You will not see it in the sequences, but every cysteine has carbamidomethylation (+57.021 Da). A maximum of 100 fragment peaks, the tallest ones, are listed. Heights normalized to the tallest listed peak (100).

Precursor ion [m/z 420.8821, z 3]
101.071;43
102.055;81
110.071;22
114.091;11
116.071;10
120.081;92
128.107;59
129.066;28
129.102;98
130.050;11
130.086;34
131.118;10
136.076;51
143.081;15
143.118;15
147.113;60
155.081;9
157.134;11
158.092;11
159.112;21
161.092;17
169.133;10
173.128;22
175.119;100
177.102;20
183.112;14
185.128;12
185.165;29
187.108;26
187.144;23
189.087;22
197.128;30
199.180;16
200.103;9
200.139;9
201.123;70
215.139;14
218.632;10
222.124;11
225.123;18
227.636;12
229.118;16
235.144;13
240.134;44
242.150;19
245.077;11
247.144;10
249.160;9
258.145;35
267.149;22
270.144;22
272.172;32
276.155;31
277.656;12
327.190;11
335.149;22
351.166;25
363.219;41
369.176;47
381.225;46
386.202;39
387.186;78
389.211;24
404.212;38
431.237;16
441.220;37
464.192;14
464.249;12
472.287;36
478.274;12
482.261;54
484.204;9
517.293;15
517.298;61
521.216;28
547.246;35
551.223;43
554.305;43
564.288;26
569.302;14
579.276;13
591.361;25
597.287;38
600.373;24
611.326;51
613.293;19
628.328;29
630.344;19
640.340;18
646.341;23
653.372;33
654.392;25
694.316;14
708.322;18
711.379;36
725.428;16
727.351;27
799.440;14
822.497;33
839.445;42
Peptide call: EKELDELQEK, probability 99%
Mods: none
Monoisotopic mass: 1259.6245 Da
Observed mass: 1259.624 Da
Order not fixed by the main ion series: E1-K2, L4-D5
Fragment matches:
m/z 147.113: y1
m/z 276.155: y2
m/z 404.212: y3
m/z 517.298: y4
m/z 646.341: y5
m/z 258.145: b2
m/z 387.186: b3
m/z 129.102: y1-H2O
m/z 130.086: y1-NH3
m/z 386.202: y3-H2O
m/z 628.328: y5-H2O
m/z 240.134: b2-H2O
m/z 369.176: b3-H2O
m/z 482.261: b4-H2O
m/z 597.287: b5-H2O
m/z 102.055: a1
m/z 101.071: imm(Q)

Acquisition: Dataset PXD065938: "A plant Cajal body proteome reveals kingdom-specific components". Species: Nicotiana benthamiana. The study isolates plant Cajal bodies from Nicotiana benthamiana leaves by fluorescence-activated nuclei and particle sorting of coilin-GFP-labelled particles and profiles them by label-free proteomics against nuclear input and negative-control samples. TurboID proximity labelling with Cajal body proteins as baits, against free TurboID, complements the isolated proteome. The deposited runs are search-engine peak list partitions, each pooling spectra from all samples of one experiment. Proteins were proteolysed with trypsin. Where isotope peaks gave a fragment's charge, it was converted to its singly charged m/z.